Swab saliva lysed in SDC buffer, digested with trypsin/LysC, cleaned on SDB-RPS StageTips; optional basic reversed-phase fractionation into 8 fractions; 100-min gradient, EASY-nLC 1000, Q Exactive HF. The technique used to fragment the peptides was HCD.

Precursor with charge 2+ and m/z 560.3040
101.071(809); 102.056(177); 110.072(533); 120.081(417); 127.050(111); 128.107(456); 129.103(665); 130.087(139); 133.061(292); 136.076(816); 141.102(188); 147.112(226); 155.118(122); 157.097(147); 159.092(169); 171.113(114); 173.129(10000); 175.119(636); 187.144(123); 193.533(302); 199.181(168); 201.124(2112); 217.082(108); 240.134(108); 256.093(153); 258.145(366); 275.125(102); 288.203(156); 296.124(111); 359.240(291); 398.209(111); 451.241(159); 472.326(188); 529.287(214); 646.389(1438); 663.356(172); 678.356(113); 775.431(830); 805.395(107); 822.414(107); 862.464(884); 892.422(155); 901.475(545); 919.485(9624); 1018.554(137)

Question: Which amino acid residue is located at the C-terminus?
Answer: R = arginine.

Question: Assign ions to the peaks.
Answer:
ion	m/z
y_1 +R	175.12
y_2 +L	288.20
y_3 +A	359.24
y_4 +L	472.33
y_6 +SS	646.39
y_7 +E	775.43
y_8 +S	862.46
y_9 +G	919.49
y_10 +V	1018.55
b_2 +TV	201.12
b_3 +G	258.15
y_9-18	901.48
y_9-18(2+)	451.24
b_3-18	240.13
a_2	173.13
internal-VG-28	129.10
internal-VG	157.10
internal-SE	217.08
Imm-E	102.06

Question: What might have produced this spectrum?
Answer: TVGSESSLALR (prob. 99%)

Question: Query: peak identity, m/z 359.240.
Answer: Ion y_3 is the peak at m/z 359.240: the last 3 residues (ALR), charge 1+.

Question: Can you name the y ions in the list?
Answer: y1, y2, y3, y4, y6, y7, y8, y9 and y10.

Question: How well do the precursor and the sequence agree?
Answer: The error is +0.3 ppm, given a calculated m/z of 560.3039.